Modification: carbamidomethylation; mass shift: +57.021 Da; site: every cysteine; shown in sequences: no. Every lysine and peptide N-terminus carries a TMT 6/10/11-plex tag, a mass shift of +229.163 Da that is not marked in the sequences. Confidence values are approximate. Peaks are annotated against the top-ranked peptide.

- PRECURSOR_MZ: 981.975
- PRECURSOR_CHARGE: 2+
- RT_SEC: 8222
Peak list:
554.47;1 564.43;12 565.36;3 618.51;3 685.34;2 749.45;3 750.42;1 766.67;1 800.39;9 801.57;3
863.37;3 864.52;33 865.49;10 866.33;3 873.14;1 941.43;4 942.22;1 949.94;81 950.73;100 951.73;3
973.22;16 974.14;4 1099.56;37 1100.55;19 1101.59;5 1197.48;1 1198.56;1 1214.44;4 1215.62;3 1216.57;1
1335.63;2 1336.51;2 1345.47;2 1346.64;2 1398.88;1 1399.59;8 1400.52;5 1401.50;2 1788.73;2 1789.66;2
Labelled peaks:
564.43: y4+
1099.56: y9+
1214.44: y10+
618.51: b4+
864.52: b6+
1399.59: b11+
1788.73: b14+
973.22: parent-H2O++
565.36: y4+ M+1
1100.55: y9+ M+1
1215.62: y10+ M+1
1400.52: b11+ M+1
1789.66: b14+ M+1
Shortlist:
#1 AM[Oxidation]GIMN[Deamidated]SFVSDIFER - probable
Molecular formula: C83[13C]4H136N19[15N]O27S2
Share of listed intensity explained: 37%
Bonds covered: 5 of 14
Measured neutral mass: 1961.935 Da
Stretches of unproven order: A1-I4, S7-D11, I12-E14

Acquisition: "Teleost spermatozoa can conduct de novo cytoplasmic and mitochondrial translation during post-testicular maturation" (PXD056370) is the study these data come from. The biological source of the sample is Sparus aurata. The study asks whether gilthead seabream spermatozoa synthesise proteins during post-testicular maturation. Germ cells and spermatozoa at successive stages (testicular haploid germ cells, intratesticular, excurrent duct and ejaculated sperm) were compared by TMT quantitative proteomics, complemented by in vitro incubation, motility assays and polysome profiling. The digest was prepared with trypsin. Note that fragmentation was by CID. Low-resolution MS/MS; allow 0.5 m/z on fragment masses.